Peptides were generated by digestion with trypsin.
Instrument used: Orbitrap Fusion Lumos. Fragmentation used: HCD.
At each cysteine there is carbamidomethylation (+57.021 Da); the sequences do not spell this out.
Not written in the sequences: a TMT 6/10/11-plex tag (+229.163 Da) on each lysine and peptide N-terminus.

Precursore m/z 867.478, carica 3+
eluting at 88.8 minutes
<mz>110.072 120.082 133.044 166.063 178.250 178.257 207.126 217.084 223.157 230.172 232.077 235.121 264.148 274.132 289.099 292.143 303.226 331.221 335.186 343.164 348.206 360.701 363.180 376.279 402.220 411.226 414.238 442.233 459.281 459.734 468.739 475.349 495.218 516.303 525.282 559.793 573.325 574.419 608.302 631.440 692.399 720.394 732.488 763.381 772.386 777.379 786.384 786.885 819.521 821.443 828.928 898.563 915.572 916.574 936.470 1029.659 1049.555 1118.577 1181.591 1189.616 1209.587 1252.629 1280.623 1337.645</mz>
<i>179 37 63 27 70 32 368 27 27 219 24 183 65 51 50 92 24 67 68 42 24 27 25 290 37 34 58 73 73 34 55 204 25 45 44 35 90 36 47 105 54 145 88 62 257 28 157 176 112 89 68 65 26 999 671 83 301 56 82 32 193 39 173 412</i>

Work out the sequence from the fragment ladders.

With a charge of 3+, the precursor at m/z 867.478 amounts to 2599.412 Da as a neutral molecule.

Start at 19.018 (water plus a proton) and follow the y series from the C-terminus:
y1 376.279: +357.261 = K(+229.16)
y2 475.349: +99.070 = V
y3 574.419: +99.070 = V
y4 631.440: +57.021 = G
y5 732.488: +101.048 = T
y6 819.521: +87.033 = S
y7 916.574: +97.053 = P
y8 1029.659: +113.085 = L/I
Step from the last y ion to MH+: 1570.76 = a stretch of undetermined residues

b series read N-terminus first; origin at a proton (1.007):
b1 331.221: +330.214 = T with the terminal +229.16
b2 459.281: +128.060 = Q
b3 516.303: +57.022 = G
b4 573.325: +57.022 = G
b5 720.394: +147.069 = F
b6 821.443: +101.049 = T
b7 936.470: +115.027 = D
b8 1049.555: +113.085 = L/I
b9 1209.587: +160.032 = C(+57.02)
b10 1280.623: +71.036 = A
b11 1337.645: +57.022 = G

Between the cleavages of b 1337.645 and y 1029.659, by the precursor mass: 234.12 = a mass that would fit H + P

The steps fix TQGGFTDLCAG[234.12]LPSTGVVK, where a mass stands for residues that they leave open. L stands for leucine or isoleucine, which have the same mass.

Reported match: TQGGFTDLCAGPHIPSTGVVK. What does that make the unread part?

234.12: PH, 234.112 by calculation
Calculated mass 2599.383 Da; observed 2599.412 Da.

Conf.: 99%
Interpreted peaks:
| m/z | ion |
|---|---|
| 916.574 | y7 |
| 936.470 | b7 |
| 1337.645 | b11 |
| 207.126 | PH-CO internal |
| 1049.555 | b8 |
| 376.279 | y1 |
| 230.172 | tag ion |
| 475.349 | y2 |
| 1209.587 | b9 |
| 235.121 | PH internal |
| 110.072 | Imm-H |
| 786.885 | b13(2+) 13C |
| 1280.623 | b10 |
| 786.384 | b13(2+) |
| 720.394 | b5 |
| 819.521 | y6 |
| 631.440 | y4 |
| 292.143 | GPH internal |
| 573.325 | b4 |
| 821.443 | b6 |
| 732.488 | y5 |
| 1029.659 | y8 |
| 1181.591 | a9 |
| 459.281 | b2 |
| 442.233 | PSTGV internal |
| 331.221 | b1 |
| 898.563 | y7-H2O |
| 133.044 | Imm-C(cam) |
| 692.399 | a5 |
| 289.099 | CAG internal |
| 516.303 | b3 |
| 343.164 | PSTG internal |
| 1252.629 | a10 |
| 120.082 | Imm-F |
| 574.419 | y3 |
| 777.379 | b13-H2O(2+) |
| 217.084 | TD internal |
| 363.180 | AGPH internal |
| 348.206 | PHI internal |
| 303.226 | a1 |
| 232.077 | CA internal |